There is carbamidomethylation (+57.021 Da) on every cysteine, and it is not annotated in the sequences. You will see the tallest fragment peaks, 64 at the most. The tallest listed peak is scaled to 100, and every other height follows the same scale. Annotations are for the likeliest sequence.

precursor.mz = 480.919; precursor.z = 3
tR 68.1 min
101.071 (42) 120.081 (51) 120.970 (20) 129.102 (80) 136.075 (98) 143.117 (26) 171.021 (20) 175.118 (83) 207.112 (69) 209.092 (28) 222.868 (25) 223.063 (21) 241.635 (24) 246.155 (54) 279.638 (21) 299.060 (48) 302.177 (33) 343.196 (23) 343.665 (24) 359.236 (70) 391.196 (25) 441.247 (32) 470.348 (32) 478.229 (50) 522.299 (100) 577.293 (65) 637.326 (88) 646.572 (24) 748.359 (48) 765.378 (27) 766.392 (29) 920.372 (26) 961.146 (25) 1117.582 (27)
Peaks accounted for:
y1 +R: 175.118
y2 +A: 246.155
y3 +I: 359.236
y4 +Y: 522.299
y5 +D: 637.326
y6 +Q: 765.378
b4: 478.229
b5 +V: 577.293
y6-NH3: 748.359
a2: 207.112
int KDV: 343.196
int FKD: 391.196
immonium Q: 101.071
immonium F: 120.081
immonium Y: 136.075
Call: SFKDVVQDYIAR
Estimated confidence: confident
Alternative assignments: none in contention
Mods: none | Calculated mass: 1439.7409 Da | Bond coverage: 8 of 11 | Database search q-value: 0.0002 | From protein: Uncharacterized protein (NITMOv2_2944, A0A0K2GEQ7) | Organism: Nitrospira moscoviensis | Precursor neutral mass: 1439.735 Da | Stretches of unproven order: S1-D4

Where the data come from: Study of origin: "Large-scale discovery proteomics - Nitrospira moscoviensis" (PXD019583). Organism(s): Nitrospira moscoviensis. Conditions of this sample: run type: fraction series; strain: M-1; genome: NZ_CP011801.1; material: cells; medium: NOB mineral salts medium with nitrite; setting: membrane bioreactor, steady state; extract: soluble protein fraction, high pH reversed-phase fractionated; fraction: high pH fraction 5. Protein cleavage by trypsin. Measurements were performed with Q Exactive as the instrument.